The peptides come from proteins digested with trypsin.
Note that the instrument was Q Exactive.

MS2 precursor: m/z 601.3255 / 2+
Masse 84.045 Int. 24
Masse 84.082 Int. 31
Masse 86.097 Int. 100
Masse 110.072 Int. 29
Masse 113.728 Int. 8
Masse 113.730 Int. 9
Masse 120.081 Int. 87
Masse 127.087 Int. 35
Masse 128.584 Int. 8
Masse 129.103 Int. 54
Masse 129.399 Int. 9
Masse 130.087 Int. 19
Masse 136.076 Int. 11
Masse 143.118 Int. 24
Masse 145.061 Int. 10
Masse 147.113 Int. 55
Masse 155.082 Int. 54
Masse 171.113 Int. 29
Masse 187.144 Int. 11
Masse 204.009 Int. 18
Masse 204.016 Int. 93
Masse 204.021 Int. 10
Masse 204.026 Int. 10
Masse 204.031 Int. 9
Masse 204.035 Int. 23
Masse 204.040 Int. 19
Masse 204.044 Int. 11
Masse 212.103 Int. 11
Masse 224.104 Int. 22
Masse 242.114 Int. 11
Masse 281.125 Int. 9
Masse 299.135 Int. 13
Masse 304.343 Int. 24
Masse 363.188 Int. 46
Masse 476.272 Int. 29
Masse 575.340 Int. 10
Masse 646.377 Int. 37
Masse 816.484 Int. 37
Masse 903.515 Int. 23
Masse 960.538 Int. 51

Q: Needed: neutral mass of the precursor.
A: Neutral mass: 1200.636 Da; formula: (m/z − 1.00728) × 2.

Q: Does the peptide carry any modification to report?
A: No modifications to list.

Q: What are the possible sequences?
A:
* SGPGSGLAVLSEK, 0.99

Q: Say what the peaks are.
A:
mz,ion
84.045,Imm-E-H2O
84.082,Imm-K-NH3
86.097,Imm-L/I
127.087,internal GP-CO
129.103,y1-H2O
130.087,y1-NH3
143.118,internal GL-CO
145.061,b2
147.113,y1
155.082,internal GP
171.113,internal GL
212.103,internal GPG
224.104,b3-H2O
242.114,b3
281.125,b4-H2O
299.135,b4
363.188,y3
476.272,y4
575.340,y5
646.377,y6
816.484,y8
903.515,y9
960.538,y10